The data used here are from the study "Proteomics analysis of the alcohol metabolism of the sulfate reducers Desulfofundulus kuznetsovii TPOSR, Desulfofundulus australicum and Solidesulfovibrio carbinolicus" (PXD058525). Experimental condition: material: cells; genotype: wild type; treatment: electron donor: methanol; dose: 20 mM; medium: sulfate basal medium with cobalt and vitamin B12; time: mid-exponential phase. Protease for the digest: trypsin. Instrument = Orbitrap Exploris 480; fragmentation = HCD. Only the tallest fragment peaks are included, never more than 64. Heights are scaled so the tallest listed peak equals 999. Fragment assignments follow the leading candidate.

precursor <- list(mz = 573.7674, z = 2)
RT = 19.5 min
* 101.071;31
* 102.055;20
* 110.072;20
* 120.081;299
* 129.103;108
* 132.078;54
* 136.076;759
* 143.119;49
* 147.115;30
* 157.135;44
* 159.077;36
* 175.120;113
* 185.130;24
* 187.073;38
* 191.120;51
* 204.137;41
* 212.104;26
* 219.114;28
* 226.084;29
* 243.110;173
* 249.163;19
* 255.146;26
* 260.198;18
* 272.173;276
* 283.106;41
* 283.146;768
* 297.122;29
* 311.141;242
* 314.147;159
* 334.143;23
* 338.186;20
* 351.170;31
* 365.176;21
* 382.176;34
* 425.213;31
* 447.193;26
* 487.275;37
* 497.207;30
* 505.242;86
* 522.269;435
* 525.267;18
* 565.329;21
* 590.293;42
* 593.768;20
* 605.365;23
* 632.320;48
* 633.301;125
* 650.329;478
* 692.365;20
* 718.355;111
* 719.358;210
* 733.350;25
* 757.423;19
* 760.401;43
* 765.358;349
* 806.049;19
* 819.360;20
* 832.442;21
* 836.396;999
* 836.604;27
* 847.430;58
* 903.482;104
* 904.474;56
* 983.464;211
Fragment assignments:
836.40 → y7
283.15 → a2
136.08 → imm Y
650.33 → y5
522.27 → y4
765.36 → y6
120.08 → imm F
311.14 → b2
983.46 → y8
633.30 → y5-17
175.12 → y1
505.24 → y4-17
191.12 → int FA-28
632.32 → y5-18
187.07 → int AD
159.08 → int AD-28
382.18 → b3
101.07 → imm Q
425.21 → y3
497.21 → b4
219.11 → int FA
334.14 → int FAD
338.19 → y2
819.36 → y7-17
Sequence: YFADQPSYR
P(correct): 99%
Not ruled out: none close
Calculated monoisotopic mass: 1145.5142 Da
Bond coverage: 8 of 8
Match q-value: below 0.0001
Protein match: Aminopeptidase (C3Y92_09925, A0A4P6HLP9)
Position in protein: 250-258
Order not fixed by the main ion series: none